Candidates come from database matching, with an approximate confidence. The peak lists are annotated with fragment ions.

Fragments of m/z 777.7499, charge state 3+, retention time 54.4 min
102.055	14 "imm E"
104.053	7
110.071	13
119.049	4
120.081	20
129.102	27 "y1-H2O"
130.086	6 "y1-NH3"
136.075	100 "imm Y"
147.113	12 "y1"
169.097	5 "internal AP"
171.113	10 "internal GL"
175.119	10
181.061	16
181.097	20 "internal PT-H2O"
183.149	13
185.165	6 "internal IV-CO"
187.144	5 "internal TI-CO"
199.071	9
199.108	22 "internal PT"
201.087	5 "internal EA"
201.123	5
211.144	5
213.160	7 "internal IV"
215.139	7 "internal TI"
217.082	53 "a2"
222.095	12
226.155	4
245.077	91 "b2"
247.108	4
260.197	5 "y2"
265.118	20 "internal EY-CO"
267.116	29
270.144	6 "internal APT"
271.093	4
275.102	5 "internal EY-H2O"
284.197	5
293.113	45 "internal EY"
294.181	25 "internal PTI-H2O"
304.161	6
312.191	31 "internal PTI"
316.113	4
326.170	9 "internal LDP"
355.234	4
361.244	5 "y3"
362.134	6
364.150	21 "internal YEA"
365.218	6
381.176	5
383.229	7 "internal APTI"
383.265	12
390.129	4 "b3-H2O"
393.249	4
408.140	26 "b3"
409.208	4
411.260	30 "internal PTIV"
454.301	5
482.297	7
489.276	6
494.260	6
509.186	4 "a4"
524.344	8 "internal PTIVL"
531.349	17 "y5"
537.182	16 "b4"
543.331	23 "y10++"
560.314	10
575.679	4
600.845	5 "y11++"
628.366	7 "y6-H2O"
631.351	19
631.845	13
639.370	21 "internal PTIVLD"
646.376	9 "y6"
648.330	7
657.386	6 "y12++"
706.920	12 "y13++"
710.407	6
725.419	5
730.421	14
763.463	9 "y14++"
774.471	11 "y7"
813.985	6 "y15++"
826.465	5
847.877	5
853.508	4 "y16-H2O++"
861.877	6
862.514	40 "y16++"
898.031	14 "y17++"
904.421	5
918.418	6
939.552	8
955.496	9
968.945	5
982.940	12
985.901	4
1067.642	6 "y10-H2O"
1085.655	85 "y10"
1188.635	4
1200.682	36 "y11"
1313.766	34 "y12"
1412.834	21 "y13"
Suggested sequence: DEYEAPTIVLDPTIKDGLTIK
P(correct): 99%
Modifications: none | Elemental formula: C105H171N23O36 | Calculated mass: 2330.2257 Da | Precursor mass error: +0.9 ppm | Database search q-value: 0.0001 | Organism: Homo sapiens | Neutral mass: 2330.228 Da

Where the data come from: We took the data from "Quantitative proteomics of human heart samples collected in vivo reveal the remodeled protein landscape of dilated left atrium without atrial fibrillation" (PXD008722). Sample origin: Homo sapiens. The sample: material: right atrium biopsy; clinical group: mitral valve regurgitation; fraction: 4. Proteins were subjected to digestion with trypsin. Instrument: Q Exactive (fragmentation by HCD).